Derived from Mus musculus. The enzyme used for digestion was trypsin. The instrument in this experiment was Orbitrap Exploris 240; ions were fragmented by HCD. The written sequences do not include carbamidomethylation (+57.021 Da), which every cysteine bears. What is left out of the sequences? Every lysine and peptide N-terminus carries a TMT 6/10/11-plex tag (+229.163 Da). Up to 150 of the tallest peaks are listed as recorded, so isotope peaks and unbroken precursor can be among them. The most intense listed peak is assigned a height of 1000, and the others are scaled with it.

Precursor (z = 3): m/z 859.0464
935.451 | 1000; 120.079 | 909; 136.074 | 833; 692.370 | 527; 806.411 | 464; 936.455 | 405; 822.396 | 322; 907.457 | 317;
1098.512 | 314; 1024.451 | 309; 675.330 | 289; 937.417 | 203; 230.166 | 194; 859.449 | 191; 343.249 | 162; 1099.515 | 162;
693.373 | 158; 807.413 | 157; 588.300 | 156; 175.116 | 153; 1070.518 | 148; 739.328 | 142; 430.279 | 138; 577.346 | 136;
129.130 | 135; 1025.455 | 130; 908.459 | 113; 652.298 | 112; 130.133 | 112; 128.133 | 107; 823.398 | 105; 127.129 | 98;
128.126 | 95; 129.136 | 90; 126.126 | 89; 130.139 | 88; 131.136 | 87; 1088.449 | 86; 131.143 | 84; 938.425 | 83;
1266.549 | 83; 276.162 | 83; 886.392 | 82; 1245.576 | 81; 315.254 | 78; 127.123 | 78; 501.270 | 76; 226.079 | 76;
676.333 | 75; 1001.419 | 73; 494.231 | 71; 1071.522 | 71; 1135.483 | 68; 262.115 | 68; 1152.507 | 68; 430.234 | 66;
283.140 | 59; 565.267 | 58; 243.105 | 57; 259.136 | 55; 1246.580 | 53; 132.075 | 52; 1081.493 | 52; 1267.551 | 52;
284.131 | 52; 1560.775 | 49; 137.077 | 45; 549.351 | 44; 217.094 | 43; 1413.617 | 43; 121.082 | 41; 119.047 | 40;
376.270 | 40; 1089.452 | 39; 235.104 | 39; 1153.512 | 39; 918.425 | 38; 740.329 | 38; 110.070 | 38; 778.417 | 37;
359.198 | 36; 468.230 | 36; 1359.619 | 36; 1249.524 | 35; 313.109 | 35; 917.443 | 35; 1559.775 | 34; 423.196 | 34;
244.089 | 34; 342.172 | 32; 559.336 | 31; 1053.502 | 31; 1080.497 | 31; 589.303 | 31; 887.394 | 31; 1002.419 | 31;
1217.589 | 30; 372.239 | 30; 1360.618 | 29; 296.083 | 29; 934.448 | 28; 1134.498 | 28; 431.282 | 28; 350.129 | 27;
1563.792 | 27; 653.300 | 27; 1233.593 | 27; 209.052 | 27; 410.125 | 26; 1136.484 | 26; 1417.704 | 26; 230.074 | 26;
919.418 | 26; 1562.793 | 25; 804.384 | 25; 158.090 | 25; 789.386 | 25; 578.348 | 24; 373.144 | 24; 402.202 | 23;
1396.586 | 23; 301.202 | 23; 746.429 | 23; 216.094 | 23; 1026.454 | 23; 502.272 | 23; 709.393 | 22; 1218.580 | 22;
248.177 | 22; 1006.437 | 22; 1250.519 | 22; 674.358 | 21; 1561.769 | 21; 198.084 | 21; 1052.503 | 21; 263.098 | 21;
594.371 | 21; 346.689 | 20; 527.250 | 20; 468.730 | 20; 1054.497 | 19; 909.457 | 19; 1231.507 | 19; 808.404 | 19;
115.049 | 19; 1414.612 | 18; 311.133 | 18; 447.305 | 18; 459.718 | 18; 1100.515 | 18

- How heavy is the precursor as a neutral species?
  Applying (m/z − 1.00728) × 3 yields 2574.117 Da.

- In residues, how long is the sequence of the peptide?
  Residue count: 20.

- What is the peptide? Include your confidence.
  ISFDNEYFNQSDFSSAAM(+15.99)TR
Match probability: 99%

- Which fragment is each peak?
  immonium F 120.079, immonium F isotope 121.082, reporter 126.126, reporter 127.123, reporter 127.129, reporter 128.126, reporter 128.133, reporter 129.130, reporter 129.136, reporter 130.133, reporter 130.139, reporter 131.136, reporter 131.143, immonium Y 136.074, immonium Y isotope 137.077, y1-NH3 158.090, y1 175.116, QS-H2O internal 198.084, QS internal 216.094, SF-H2O internal 217.094, NE-H2O internal 226.079, DN internal 230.074, intact tag 230.166, SF internal 235.104, NQ internal 243.105, NE internal 244.089, y2-NH3 259.136, FN internal 262.115, FD internal 263.098, y2 276.162, y5(2+) 283.140, YF internal 311.133, a1 315.254, b1 343.249, SFD internal 350.129, y3-CH4SO 359.198, y3 423.196, y4-CH4SO 430.234, b2 430.279, b2 isotope 431.282, y4 494.231, y5-CH4SO 501.270, y5-CH4SO isotope 502.272, a3 549.351, b3-H2O 559.336, y5 565.267, b3 577.346, b3 isotope 578.348, y6-CH4SO 588.300, y6-CH4SO isotope 589.303, y6 652.298, y6 isotope 653.300, b4-H2O 674.358, y7-CH4SO 675.330, y7-CH4SO isotope 676.333, b4 692.370, b4 isotope 693.373, y7 739.328, y7 isotope 740.329, a5 778.417, b5-NH3 789.386, b5 806.411, b5 isotope 807.413, y8-CH4SO 822.396, y8-CH4SO isotope 823.398, y8 886.392, y8 isotope 887.394, a6 907.457, a6 isotope 908.459, a6 2nd isotope 909.457, b6-H2O 917.443, b6-NH3 918.425, b6 935.451, b6 isotope 936.455, y9-CH4SO 937.417, y9-CH4SO isotope 938.425, y9 1001.419, y9 isotope 1002.419, y10-CH4SO 1024.451, y10-CH4SO isotope 1025.455, y10-CH4SO 2nd isotope 1026.454, a7 1070.518, a7 isotope 1071.522, b7-H2O 1080.497, b7-NH3 1081.493, y10 1088.449, y10 isotope 1089.452, b7 1098.512, b7 isotope 1099.515, b7 2nd isotope 1100.515, y11-CH4SO 1152.507, y11-CH4SO isotope 1153.512, a8 1217.589, b8 1245.576, b8 isotope 1246.580, y12-CH4SO 1266.549, y12-CH4SO isotope 1267.551, b9 1359.619, b9 isotope 1360.618, y13-CH4SO 1413.617, y13-CH4SO isotope 1414.612

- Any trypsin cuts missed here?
  Zero.